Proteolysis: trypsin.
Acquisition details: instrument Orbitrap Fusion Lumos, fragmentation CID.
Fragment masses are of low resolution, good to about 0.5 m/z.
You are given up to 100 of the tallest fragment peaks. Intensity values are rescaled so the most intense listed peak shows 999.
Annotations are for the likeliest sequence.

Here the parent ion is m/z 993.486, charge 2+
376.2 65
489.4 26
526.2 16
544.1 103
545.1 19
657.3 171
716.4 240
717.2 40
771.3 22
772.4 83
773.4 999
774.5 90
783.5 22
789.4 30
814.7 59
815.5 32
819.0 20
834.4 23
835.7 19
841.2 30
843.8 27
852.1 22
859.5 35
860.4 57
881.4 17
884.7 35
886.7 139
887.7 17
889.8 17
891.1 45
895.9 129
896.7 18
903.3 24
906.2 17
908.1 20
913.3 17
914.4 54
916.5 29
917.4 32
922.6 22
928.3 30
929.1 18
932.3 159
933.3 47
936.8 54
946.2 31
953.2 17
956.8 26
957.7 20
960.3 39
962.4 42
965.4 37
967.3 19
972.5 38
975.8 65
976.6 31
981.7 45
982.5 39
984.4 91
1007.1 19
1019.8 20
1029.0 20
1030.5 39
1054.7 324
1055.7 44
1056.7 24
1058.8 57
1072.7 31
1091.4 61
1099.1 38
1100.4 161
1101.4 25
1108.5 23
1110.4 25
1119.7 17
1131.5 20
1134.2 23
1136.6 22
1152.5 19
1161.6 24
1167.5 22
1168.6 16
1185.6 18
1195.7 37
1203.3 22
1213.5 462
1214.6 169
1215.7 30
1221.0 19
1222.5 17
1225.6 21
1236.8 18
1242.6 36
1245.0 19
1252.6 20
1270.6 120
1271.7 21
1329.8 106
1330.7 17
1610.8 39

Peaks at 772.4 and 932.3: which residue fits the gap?
Taking the difference yields 159.9, in agreement with cysteine (C) with carbamidomethylation, residue mass 160.0.

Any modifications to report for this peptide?
Yes, list acetylation on the N-terminus, carbamidomethylation on C7 and a TMT 6/10/11-plex tag on K15.

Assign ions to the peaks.
  376.2 y1
  526.2 b4-18
  544.1 b4
  545.1 b4+i
  657.3 b5
  716.4 y4
  717.2 y4+i
  772.4 b6
  773.4 y5
  774.5 y5+i
  886.7 y6
  887.7 y6+i
  914.4 b7-18
  932.3 b7
  933.3 b7+i
  984.4 prec-18^2
  1054.7 y8
  1055.7 y8+i
  1100.4 b9
  1101.4 b9+i
  1213.5 b10
  1214.6 y9
  1215.7 y9+i
  1252.6 b11-18
  1270.6 b11
  1271.7 b11+i
  1329.8 y10
  1330.7 y10+i

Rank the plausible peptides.
[Acetyl]-AEDWLDC[Carbamidomethyl]PALGPGWK[TMT6plex]
Confidence: secure

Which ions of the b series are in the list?
b4, b5, b6, b7, b9, b10 and b11.

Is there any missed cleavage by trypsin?
No site was missed.

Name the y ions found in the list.
y1, y4, y5, y6, y8, y9 and y10.